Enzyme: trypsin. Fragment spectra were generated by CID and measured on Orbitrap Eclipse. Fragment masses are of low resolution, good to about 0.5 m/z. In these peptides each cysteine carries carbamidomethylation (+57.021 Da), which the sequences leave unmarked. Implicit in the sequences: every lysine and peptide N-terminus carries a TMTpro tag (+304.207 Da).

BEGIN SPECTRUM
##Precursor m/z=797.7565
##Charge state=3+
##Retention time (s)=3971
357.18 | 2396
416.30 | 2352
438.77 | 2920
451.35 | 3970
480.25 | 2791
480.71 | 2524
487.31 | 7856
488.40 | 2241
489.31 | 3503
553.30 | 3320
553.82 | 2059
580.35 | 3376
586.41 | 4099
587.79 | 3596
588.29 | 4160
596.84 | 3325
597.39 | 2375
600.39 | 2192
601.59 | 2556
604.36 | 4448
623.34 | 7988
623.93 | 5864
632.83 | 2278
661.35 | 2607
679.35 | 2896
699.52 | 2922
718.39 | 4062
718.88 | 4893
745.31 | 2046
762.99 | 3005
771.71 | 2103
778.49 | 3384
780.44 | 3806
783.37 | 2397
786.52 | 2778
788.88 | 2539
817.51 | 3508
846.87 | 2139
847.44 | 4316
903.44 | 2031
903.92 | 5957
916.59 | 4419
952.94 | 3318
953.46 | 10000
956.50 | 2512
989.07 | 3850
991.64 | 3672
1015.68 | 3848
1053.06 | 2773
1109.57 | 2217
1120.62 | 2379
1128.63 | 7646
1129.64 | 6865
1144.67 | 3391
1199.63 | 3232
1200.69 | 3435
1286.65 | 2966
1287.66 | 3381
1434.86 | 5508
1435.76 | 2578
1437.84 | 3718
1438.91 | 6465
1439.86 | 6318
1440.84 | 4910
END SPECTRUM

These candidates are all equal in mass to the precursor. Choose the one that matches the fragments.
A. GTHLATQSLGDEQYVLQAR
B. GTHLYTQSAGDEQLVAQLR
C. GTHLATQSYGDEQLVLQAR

Option B, GTHLYTQSAGDEQLVAQLR. For the b and y ions, the match counts are 9 for A, 24 for B and 17 for C.

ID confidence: 0.99
Marked peaks: b4 2+ 357.18; y3 416.30; b5 2+ 438.77; y4 487.31; y4 isotope 488.40; b6 2+ 489.31; b7 2+ 553.30; y5 586.41; b8 2+ 596.84; b3 or y11 2+ 600.39; b9 2+ 632.83; b10 2+ 661.35; y6 699.52; b11 2+ 718.39; b12 2+ 783.37; b13 2+ 846.87; b14 2+ 903.92; b15 2+ 953.46; y8 956.50; y18 2+ 1015.68; b18 2+ 1109.57; y10 1128.63; y10 isotope 1129.64; y11 1199.63; y12 1286.65